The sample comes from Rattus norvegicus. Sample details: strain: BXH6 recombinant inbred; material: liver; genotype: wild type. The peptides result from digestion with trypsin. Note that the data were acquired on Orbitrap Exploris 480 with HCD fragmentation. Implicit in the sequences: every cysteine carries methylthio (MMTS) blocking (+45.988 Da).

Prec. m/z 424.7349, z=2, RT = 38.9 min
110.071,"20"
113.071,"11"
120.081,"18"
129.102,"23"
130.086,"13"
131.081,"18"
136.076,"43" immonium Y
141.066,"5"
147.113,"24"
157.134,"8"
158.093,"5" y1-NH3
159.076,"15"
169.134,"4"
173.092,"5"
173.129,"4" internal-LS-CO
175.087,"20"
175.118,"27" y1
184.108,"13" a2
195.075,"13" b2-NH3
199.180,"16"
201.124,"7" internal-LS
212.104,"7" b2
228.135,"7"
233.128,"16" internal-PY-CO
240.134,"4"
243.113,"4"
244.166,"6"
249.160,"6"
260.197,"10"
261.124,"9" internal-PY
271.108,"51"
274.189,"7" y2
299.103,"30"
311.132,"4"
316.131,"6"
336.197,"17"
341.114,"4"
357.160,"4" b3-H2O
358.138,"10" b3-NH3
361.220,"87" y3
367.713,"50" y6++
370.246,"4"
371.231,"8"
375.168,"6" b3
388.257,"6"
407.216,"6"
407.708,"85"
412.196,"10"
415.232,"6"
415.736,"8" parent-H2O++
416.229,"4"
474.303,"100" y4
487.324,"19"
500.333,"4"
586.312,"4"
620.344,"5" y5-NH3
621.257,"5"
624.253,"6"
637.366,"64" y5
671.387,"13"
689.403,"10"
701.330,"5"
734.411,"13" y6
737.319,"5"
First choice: NPYLSVR, near certain, 99%
Monoisotopic mass: 847.4552 Da | Mass error: +0.1 ppm | Backbone bonds with an ion: 6 of 6 | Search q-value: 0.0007 | Precursor neutral mass: 847.455 Da | Order not fixed by the main ion series: none